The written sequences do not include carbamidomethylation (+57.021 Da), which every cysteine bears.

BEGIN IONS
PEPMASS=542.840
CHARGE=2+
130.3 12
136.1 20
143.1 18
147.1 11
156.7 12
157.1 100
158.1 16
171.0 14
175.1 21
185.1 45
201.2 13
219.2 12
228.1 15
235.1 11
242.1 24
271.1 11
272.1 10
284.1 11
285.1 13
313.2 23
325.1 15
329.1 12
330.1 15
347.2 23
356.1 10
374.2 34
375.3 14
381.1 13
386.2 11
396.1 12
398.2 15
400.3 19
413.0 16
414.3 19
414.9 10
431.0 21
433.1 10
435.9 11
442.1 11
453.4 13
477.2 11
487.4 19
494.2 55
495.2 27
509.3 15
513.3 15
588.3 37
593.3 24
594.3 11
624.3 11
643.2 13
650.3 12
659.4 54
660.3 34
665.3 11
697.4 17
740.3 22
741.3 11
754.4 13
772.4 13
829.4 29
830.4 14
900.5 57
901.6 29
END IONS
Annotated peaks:
y1 +K: 147.1
y3 +NI: 374.2
y4 +I: 487.4
y5 +T: 588.3
y6 +A: 659.4
y7 +I: 772.4
y8 +G: 829.4
y9 +A: 900.5
b2 +AI: 185.1
b4 +AG: 313.2
y2-H2O: 242.1
a2: 157.1
a3: 228.1
y8 isotope: 830.4
y9 isotope: 901.6
Peptide matches:
1. AIAGIATINIK (99%)
Formula: C49H89N13O14
Monoisotopic mass: 1083.6652 Da
Matched intensity: 40%
Species: Trichodesmium erythraeum

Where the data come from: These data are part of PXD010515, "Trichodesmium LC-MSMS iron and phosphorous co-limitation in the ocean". The specimen is from Trichodesmium erythraeum IMS101. The sample: strain: IMS101. The proteins had been digested by trypsin. Source instrument: Orbitrap Fusion. MS2 resolution: low (0.5 m/z tolerance).